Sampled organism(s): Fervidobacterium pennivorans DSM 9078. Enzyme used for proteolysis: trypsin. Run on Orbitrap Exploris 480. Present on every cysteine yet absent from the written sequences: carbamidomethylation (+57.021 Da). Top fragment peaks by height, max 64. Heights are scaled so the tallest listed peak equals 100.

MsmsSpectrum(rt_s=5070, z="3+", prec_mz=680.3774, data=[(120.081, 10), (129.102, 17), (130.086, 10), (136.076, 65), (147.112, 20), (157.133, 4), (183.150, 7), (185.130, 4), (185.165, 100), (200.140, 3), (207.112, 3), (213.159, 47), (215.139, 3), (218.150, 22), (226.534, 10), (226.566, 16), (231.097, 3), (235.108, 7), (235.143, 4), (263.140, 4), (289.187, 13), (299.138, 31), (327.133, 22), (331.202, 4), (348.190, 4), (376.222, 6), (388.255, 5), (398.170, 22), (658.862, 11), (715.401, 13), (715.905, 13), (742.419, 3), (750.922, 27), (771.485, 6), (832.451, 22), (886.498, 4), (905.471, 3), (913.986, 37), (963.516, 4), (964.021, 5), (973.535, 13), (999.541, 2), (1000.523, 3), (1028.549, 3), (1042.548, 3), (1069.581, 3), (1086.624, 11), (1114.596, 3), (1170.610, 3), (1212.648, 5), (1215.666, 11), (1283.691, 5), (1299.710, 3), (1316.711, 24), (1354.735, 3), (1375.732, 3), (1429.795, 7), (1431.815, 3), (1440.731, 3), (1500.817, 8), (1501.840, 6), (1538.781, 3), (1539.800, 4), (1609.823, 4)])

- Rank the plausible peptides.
  IVYYALTELSDRLNVAAK (high)

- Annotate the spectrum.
  - y1, 147.11
- y2, 218.15
- y3, 289.19
- y4, 388.26
- y7, 771.49
- y9, 973.54
- y10, 1086.62
- y11, 1215.67
- y12, 1316.71
- y12++, 658.86
- y13, 1429.80
- y13++, 715.40
- y14++, 750.92
- y15++, 832.45
- y16++, 913.99
- y17++, 963.52
- b2, 213.16
- b3, 376.22
- y1-H2O, 129.10
- y1-NH3, 130.09
- y2-H2O, 200.14
- y16-NH3++, 905.47
- a2, 185.17
- internal AL-CO, 157.13
- internal AL, 185.13
- internal YA-CO, 207.11
- internal LT, 215.14
- internal TE, 231.10
- internal YA, 235.11
- internal VY-CO, 235.14
- internal VY, 263.14
- internal YY-CO, 299.14
- internal YY, 327.13
- internal YAL, 348.19
- internal YYA, 398.17
- imm(Y), 136.08
- y13++ isotope, 715.91
- y17++ isotope, 964.02